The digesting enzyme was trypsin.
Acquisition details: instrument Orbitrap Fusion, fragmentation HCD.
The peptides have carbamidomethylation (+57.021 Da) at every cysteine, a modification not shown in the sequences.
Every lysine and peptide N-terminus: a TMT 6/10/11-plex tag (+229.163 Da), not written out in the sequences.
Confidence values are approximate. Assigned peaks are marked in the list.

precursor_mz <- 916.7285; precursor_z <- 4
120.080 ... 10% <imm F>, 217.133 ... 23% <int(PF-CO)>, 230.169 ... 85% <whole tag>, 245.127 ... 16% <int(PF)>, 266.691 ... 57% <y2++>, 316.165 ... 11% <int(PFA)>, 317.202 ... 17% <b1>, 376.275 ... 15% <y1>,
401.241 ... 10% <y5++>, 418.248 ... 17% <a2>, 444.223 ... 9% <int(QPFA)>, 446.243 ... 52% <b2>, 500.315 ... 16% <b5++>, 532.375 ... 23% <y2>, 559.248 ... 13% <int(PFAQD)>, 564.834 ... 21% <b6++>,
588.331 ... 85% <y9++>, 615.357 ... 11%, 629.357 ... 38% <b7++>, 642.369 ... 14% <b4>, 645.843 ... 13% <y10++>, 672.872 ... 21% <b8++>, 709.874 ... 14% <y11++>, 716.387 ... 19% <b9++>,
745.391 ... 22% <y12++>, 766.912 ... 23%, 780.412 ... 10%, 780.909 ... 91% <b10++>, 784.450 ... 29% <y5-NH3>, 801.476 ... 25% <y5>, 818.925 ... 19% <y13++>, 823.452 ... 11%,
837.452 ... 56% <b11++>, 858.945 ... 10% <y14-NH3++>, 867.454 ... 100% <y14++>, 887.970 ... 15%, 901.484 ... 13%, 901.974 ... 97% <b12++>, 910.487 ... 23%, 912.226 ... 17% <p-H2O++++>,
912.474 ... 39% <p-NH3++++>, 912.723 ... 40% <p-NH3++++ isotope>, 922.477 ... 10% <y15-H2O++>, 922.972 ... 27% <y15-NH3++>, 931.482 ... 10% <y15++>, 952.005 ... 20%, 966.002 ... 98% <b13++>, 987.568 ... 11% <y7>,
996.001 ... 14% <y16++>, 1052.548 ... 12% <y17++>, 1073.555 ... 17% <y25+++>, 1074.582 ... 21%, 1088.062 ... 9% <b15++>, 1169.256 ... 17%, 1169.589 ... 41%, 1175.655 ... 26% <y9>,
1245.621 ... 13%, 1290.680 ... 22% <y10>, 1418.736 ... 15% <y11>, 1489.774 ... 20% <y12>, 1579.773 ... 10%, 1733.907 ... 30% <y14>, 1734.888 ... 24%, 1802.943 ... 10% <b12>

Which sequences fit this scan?
SEPVKEESSELEQPFAQDTSSVGPDRK
Confidence: 99%
Competing matches: none close

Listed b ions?
b1, b2, b4, b5, b6, b7, b8, b9, b10, b11, b12, b13 and b15.

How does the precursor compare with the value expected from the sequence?
By calculation the m/z is 916.7294, which means an error of -1.0 ppm.

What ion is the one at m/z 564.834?
The ion b6++ gives the peak at m/z 564.834; it corresponds to the first 6 residues (SEPVKE), charge 2+.

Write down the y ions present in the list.
y1, y2, y5, y7, y9, y10, y11, y12, y13, y14, y15, y16, y17 and y25.